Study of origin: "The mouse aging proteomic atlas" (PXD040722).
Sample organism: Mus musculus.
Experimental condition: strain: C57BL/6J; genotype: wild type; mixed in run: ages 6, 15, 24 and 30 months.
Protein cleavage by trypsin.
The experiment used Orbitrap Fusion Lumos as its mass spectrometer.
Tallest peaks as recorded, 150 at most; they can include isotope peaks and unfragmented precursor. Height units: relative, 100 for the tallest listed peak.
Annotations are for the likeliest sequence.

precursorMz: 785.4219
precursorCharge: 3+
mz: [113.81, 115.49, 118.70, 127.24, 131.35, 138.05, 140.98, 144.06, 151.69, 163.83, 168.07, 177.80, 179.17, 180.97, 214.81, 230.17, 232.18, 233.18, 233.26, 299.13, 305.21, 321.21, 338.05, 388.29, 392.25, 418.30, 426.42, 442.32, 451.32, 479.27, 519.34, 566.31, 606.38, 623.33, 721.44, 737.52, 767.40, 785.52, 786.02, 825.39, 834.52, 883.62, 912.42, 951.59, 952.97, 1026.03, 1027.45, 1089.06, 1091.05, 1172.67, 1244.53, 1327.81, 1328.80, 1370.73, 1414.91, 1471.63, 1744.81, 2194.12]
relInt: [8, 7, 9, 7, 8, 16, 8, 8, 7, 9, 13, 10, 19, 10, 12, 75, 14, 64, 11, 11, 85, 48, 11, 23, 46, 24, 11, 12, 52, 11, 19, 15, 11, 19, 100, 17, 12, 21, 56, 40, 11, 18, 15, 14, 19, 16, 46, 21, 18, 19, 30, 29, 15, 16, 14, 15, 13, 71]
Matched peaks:
y1+ +K(+304.21)	451.32
y2+ +K(+304.21)	883.62
y2++	442.32
y6+	1327.81
b1+ +(+304.21)-S	392.25
b2+ +S	479.27
b3+ +S	566.31
b4+ +G	623.33
b6+ +SD	825.39
b7+ +S	912.42
b8+ +D	1027.45
b12+	1471.63
tag ion	305.21
Match: (+304.21)-SSSGSDSDSEVEK(+304.21)K(+304.21), 99%
Elemental formula: C79[13C]21H167N19[15N]6O38; Explained intensity: 30%; Bond coverage: 9 of 13; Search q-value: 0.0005; Source protein: Activated RNA polymerase II transcriptional coactivator p15 (Sub1, P11031); Location: 11-24; Protein's organism: Mus musculus; Measured neutral mass: 2353.244 Da; Specificity: one end was not made by the enzyme; Residues the ladder does not order: S5-D6, S9-E12